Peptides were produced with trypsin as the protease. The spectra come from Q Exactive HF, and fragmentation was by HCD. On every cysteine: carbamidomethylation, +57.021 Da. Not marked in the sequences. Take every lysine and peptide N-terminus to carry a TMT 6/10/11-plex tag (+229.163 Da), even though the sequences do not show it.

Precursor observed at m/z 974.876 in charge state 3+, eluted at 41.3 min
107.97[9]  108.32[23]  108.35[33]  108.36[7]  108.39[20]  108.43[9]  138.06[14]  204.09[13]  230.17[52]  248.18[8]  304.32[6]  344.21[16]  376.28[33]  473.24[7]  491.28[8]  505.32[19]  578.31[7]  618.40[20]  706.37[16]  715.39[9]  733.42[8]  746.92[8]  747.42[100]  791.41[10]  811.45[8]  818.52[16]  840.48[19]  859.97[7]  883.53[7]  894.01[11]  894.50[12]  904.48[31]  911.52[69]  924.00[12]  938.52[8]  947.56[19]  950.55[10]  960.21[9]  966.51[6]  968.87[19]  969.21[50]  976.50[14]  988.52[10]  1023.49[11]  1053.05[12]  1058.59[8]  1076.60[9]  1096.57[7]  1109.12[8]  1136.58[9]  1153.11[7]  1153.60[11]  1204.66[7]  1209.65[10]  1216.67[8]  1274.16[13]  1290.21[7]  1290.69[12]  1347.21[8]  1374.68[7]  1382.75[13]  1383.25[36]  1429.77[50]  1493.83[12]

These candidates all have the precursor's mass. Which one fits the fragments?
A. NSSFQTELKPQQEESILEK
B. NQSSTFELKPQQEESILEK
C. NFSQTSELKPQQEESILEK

Option C, NFSQTSELKPQQEESILEK.

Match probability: 99%
Peak identities:
cleaved tag	230.17
b1	344.21
y1	376.28
b2	491.28
y2	505.32
b3	578.31
y3	618.40
b4	706.37
y10 2+	715.39
b9 2+	747.42
y17 3+	811.45
y5	818.52
b11 2+	859.97
y11 2+	894.01
b12 2+	924.00
y6	947.56
y12 2+	950.55
precursor-H2O 3+	968.87
precursor-NH3 3+	969.21
b13 2+	988.52
b7	1023.49
b14 2+	1053.05
y14 2+	1058.59
y7	1076.60
b15 2+	1096.57
y15 2+	1109.12
b8	1136.58
b16 2+	1153.11
b16 2+ isotope	1153.60
y8	1204.66
b17 2+	1209.65
y17 2+	1216.67
b18 2+	1274.16
y18 2+	1290.21
y10	1429.77
b9	1493.83